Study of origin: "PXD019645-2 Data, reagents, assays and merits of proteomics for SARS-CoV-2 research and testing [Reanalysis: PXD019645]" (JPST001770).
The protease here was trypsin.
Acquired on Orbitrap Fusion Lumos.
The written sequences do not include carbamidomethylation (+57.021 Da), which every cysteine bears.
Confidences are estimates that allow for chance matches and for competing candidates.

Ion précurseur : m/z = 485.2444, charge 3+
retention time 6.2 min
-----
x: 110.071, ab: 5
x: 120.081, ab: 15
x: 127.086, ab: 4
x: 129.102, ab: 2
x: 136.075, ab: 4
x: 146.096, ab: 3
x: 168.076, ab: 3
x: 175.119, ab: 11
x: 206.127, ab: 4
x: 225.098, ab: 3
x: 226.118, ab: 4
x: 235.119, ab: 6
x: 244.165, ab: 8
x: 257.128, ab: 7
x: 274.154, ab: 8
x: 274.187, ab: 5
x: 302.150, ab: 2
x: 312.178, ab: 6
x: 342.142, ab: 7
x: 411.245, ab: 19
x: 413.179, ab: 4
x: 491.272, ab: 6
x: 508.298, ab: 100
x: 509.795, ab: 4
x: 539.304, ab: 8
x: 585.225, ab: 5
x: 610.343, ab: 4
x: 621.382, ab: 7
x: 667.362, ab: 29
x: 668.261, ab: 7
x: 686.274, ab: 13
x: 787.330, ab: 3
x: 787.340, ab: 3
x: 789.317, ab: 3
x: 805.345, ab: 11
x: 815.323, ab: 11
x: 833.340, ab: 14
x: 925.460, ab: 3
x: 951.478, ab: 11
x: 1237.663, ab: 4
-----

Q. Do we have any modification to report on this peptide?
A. Modifications to report: none.

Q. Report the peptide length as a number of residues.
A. Residue count: 13.

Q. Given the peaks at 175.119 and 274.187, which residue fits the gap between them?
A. The gap equals 99.068 and corresponds to valine (V), which has a residue mass of 99.068.

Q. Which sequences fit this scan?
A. {"STSHGDTFLPHVR": 0.99}

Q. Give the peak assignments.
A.
y1 175.12
y2 274.19
y3 411.25
y3^2+ 206.13
y4 508.30
y5 621.38
b4 413.18
b6 585.23
b7 686.27
b8 833.34
y4-17 491.27
b7-18 668.26
b8-18 815.32
a8 805.35
SH internal 225.10
PH internal 235.12
immonium H 110.07
immonium F 120.08

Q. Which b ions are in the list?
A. b4, b6, b7 and b8.

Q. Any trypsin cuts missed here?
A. None present.